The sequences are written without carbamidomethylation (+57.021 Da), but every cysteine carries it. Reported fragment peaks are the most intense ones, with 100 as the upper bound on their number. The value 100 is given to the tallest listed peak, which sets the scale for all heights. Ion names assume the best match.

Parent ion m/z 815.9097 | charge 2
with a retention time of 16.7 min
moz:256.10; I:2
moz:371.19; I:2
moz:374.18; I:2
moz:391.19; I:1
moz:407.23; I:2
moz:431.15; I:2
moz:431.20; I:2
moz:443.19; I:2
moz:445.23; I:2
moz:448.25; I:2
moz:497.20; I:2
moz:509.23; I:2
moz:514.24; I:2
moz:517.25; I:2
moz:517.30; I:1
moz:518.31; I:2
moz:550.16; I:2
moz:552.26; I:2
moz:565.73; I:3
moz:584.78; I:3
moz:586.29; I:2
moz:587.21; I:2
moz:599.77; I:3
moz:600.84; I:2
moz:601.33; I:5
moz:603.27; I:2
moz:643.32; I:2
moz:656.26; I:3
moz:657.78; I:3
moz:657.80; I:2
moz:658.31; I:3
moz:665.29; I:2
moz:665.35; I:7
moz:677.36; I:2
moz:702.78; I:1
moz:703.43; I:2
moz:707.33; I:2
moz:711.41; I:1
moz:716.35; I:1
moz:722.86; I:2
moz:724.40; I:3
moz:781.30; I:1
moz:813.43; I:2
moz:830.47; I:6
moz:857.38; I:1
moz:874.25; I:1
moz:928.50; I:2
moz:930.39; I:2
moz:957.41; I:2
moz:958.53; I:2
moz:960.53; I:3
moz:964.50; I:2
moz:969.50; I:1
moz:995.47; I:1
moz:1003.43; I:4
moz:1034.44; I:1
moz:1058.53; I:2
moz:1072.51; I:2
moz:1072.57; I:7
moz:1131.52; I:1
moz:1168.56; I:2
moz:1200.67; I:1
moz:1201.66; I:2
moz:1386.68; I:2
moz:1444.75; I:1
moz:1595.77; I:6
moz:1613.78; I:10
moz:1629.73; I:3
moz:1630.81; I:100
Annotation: 407.23 = y8-NH3++ | 517.30 = y5+ | 584.78 = b10-NH3++ | 600.84 = y11++ | 656.26 = b5-NH3+ | 657.80 = b11++ | 665.35 = y12++ | 722.86 = y13++ | 813.43 = y8-NH3+ | 830.47 = y8+ | 930.39 = b7+ | 958.53 = y9+ | 1072.57 = y10+ | 1200.67 = y11+ | 1444.75 = y13+
First choice: WDEKNQEAIAEAVK
Posterior probability: 99%
Elemental formula: C71H111N19O25; Calculated mass: 1629.7999 Da; Intensity explained: 16%; Bonds covered: 9 of 13; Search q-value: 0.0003; Observed mass: 1629.805 Da; Residues whose order the peaks leave open: A8-I9, A10-E11, A12-K14

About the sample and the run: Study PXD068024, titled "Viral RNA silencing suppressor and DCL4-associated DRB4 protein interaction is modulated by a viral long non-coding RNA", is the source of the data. Sample from Nicotiana benthamiana. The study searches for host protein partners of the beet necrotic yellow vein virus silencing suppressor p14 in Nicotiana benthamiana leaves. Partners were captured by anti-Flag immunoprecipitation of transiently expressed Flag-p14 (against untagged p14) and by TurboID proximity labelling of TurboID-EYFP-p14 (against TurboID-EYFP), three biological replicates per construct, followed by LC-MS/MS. Sample conditions: material: leaf; treatment: TurboID-EYFP-p14 (bait); extract: streptavidin enrichment of biotinylated proteins; dose: 200 µM biotin; time: 40 h post-infiltration plus 6 h biotin; method: timsTOF Pro 2, DDA. Digestion enzyme: trypsin.